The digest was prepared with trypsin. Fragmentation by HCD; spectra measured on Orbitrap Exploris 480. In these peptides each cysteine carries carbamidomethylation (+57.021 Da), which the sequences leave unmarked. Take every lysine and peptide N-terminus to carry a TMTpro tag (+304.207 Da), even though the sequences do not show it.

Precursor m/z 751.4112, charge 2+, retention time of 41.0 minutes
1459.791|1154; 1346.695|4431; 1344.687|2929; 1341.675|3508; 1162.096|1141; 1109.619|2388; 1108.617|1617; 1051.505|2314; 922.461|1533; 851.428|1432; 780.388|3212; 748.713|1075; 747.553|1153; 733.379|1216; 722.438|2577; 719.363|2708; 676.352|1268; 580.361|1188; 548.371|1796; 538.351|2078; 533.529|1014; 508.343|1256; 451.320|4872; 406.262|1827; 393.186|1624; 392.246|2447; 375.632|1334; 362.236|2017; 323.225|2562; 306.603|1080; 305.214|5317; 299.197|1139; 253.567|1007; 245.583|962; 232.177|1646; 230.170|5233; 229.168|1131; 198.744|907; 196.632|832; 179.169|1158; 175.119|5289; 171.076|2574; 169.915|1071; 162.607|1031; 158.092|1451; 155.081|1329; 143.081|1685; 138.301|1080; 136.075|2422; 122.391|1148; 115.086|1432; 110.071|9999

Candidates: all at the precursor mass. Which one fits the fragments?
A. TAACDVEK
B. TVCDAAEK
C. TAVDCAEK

Best fit: B

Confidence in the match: very likely, 95%
Peaks accounted for: 451.320 is y1, 580.361 is y2, 722.438 is y4, 406.262 is b1, 780.388 is b4, 851.428 is b5, 922.461 is b6, 1051.505 is b7, 305.214 is tag ion